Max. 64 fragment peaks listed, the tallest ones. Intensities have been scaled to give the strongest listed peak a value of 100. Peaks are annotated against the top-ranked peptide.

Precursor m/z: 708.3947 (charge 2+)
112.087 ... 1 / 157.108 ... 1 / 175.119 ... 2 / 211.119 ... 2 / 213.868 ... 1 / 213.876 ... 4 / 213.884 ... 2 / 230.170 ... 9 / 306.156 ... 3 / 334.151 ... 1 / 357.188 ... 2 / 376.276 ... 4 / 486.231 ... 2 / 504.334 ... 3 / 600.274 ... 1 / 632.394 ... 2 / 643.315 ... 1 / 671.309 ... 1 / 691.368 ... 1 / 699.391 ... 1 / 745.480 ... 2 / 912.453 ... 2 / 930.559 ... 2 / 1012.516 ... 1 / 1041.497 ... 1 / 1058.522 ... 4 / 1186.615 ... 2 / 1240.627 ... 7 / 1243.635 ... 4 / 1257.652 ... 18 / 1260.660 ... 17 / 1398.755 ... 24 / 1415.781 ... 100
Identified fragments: 376.276 (y1 +K(tmt)), 504.334 (y2 +Q), 632.394 (y3 +Q), 745.480 (y4 +L), 930.559 (y6 +NA), 357.188 (b3 +RAE), 486.231 (b4 +E), 600.274 (b5 +N), 671.309 (b6 +A), 912.453 (b8 +LQ), 211.119 (b2-NH3), 643.315 (a6), 699.391 (prec-H2O++), 1415.781 (prec), 112.087 (immonium R-NH3), 230.170 (tag ion)
Potential peptides:
* RAEENALQQK(tmt), very likely, 90%
Modified residues: a TMT 6/10/11-plex tag on K10
Cleavages seen: 7 of 9
From protein: Desmoplakin (DSP, P15924)

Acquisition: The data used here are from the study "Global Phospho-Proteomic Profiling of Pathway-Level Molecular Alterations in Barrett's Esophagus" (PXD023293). The material is from Homo sapiens. The peptides come from proteins digested with trypsin. Instrument = Q Exactive HF-X. Where isotope peaks gave a fragment's charge, it was converted to its singly charged m/z.